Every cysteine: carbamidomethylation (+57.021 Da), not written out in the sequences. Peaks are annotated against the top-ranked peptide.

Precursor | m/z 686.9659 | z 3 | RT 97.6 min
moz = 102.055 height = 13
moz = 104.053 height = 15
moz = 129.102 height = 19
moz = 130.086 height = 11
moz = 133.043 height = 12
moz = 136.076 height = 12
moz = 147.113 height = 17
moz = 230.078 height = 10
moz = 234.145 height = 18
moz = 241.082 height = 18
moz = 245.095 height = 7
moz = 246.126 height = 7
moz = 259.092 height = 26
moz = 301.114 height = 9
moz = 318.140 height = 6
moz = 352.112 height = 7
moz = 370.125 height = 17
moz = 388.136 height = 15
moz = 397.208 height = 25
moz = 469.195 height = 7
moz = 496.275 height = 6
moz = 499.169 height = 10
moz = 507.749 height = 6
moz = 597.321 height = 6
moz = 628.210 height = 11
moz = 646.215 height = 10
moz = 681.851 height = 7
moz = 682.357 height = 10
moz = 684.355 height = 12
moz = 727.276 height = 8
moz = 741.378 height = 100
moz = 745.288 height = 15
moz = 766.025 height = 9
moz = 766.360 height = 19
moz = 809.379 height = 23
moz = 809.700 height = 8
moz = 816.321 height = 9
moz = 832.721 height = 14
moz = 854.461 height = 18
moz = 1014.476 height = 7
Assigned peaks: y1 = 147.113, y2 = 234.145, y3 = 397.208, y4 = 496.275, y5 = 597.321, y6 = 684.355, y7 = 741.378, y8 = 854.461, y9^2 = 507.749, b2 = 259.092, b3 = 388.136, b5 = 646.215, b6 = 745.288, b7 = 816.321, y1-H2O = 129.102, y1-NH3 = 130.086, b2-H2O = 241.082, b3-H2O = 370.125, b4-H2O = 499.169, b5-H2O = 628.210, b6-H2O = 727.276, a1 = 102.055, int(GGD) = 230.078, int(AGGD) = 301.114, imm(C(cam)) = 133.043, imm(Y) = 136.076
Suggested sequence: EEEEEVAGGDCIGSTVYSK, 0.99
Formula: C84H131N21O37S | Monoisotopic mass: 2057.8735 Da | Error: +1.1 ppm | Matched intensity: 75% | Backbone bonds with an ion: 14 of 18 | Taxon: Homo sapiens | Precursor neutral mass: 2057.876 Da

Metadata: Sample source (organism): Homo sapiens. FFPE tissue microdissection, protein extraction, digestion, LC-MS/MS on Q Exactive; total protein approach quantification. The sample: material: colorectal tissue, microdissected cells (FFPE); clinical group: cancer. Peptides were generated by digestion with trypsin. Fragmentation technique: HCD.